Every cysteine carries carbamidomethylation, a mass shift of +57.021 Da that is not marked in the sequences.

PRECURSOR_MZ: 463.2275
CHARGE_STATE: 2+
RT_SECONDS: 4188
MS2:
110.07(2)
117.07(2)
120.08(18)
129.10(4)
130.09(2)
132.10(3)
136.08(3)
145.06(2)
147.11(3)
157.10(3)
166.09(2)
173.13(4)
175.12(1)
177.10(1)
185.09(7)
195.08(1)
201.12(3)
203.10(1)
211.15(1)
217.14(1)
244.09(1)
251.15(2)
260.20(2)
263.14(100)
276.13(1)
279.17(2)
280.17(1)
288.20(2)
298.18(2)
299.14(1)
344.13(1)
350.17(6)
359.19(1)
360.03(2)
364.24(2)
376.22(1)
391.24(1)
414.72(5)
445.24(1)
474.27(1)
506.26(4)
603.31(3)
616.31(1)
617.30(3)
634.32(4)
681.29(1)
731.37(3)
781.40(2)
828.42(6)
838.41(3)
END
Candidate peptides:
1. SGFQDMLK	99%
Formula: C40H64N10O13S
Monoisotopic mass: 924.4375 Da
Mass error: +3.2 ppm
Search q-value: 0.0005
Stretches of unproven order: none
Peaks accounted for: 147.11 y1, 260.20 y2, 391.24 y3, 506.26 y4, 634.32 y5, 781.40 y6, 838.41 y7, 145.06 b2, 129.10 y1-H2O, 130.09 y1-NH3, 616.31 y5-H2O, 617.30 y5-NH3, 117.07 a2, 120.08 immonium F

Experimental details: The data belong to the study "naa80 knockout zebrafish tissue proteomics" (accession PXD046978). Material from Danio rerio was analysed. Sample details: material: gut; genotype: wild type. Protein digestion was performed with trypsin. Fragmentation by HCD; spectra measured on Orbitrap Exploris 480.